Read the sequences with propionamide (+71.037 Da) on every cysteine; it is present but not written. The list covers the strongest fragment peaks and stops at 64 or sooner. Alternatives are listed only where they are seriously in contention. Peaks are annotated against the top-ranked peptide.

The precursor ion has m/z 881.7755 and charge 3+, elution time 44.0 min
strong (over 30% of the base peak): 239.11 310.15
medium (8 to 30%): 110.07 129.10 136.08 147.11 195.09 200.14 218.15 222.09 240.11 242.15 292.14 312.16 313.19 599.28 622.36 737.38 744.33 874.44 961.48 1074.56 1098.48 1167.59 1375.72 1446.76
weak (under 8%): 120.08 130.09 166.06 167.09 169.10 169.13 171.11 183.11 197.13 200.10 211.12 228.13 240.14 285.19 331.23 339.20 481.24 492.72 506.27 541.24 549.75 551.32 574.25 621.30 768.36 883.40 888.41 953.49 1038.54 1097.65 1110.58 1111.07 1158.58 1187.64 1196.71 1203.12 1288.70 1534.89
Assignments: 110.07 [immonium H], 120.08 [immonium F], 129.10 [y1-H2O+], 130.09 [y1-NH3+], 136.08 [immonium Y], 147.11 [y1+], 169.10 [internal AP], 169.13 [internal PV-CO], 171.11 [internal VA], 197.13 [internal PV], 200.14 [y2-H2O+], 211.12 [a2+], 218.15 [y2+], 239.11 [b2+], 292.14 [b3-H2O+], 310.15 [b3+], 312.16 [internal PVD], 331.23 [y3+], 481.24 [y9++], 492.72 [b9++], 506.27 [b5+], 541.24 [b10-NH3++], 549.75 [b10++], 551.32 [y5+], 574.25 [internal PVDFD], 599.28 [b11++], 621.30 [b6+], 622.36 [y6+], 737.38 [y7+], 768.36 [b7+], 874.44 [y8+], 883.40 [b8+], 961.48 [y9+], 1074.56 [y10+], 1098.48 [b10+], 1158.58 [y22-H2O++], 1167.59 [y22++], 1187.64 [y11+], 1203.12 [y23++], 1288.70 [y12+], 1375.72 [y13+], 1446.76 [y14+]
Top candidate: THAPVDFDTNVASTIISHDAGYIAK (0.99)
Formula: C117H179N31O39; Theoretical neutral mass: 2642.2976 Da; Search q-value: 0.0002; Precursor neutral mass: 2642.305 Da

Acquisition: The proteins were cleaved with trypsin. Instrument = Q Exactive.